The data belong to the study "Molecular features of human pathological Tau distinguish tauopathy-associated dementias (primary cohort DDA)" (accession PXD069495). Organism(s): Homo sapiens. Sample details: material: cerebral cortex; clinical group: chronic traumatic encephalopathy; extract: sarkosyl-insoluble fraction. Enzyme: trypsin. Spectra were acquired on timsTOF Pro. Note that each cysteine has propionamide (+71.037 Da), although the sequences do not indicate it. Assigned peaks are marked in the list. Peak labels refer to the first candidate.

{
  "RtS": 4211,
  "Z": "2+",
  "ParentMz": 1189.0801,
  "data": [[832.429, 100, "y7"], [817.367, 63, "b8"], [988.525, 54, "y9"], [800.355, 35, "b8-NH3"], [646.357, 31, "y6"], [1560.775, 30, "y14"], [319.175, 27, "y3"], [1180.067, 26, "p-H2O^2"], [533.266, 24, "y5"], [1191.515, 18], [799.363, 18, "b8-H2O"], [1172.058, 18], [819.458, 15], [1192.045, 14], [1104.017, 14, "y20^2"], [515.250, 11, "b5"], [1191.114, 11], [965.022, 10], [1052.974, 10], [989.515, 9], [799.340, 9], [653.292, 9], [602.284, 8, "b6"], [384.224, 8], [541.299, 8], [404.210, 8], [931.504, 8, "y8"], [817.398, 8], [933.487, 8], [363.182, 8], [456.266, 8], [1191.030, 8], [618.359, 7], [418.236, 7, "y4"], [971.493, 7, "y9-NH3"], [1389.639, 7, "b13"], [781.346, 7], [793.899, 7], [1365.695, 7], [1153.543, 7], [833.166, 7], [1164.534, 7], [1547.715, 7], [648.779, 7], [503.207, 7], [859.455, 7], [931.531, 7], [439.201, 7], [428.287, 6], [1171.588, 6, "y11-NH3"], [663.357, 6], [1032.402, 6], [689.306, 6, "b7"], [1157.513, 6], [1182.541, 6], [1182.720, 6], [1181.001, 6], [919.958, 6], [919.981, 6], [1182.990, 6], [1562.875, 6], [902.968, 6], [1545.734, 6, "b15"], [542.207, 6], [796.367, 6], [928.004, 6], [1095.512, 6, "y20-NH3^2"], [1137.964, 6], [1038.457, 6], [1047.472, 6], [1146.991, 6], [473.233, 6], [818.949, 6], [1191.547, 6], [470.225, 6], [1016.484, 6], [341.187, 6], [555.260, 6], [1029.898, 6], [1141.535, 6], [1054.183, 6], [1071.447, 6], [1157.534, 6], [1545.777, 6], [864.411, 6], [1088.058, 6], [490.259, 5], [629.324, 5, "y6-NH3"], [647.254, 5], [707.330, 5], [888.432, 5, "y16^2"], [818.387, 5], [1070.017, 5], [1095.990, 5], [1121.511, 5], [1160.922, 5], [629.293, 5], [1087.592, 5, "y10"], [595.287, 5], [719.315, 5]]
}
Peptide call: VASEQSSQPTCTVGVWIDVGSR - 99%
Formula: C100H161N29O36S; Calculated monoisotopic mass: 2376.1380 Da; Matched intensity: 49%; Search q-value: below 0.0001; Source protein: Cytochrome b-c1 complex subunit 1, mitochondrial (UQCRC1, P31930); Residues: 59-80; Organism: Homo sapiens; Neutral mass: 2376.146 Da; Residues the ladder does not order: V1-A2, S3-Q5, P9-T12, G20-R22